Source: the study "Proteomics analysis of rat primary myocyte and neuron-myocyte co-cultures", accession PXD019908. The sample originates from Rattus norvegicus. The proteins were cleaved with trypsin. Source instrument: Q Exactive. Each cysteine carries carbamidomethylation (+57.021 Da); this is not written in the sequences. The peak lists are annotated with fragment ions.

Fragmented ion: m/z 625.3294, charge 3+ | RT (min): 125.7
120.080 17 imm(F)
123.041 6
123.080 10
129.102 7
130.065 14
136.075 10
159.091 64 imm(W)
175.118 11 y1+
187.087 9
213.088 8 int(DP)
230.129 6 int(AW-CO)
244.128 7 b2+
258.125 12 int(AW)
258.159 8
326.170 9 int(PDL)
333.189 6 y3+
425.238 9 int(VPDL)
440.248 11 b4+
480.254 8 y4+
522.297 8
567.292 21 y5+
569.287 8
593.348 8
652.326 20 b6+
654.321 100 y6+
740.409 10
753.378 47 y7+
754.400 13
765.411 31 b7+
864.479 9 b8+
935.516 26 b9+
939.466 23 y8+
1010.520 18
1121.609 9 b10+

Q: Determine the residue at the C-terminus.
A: The residue is arginine (R).

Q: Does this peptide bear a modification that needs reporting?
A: Nope.

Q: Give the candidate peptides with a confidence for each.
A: KDPVPDLVAWVSSFASR [confident]

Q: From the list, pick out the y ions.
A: y1, y3, y4, y5, y6, y7 and y8.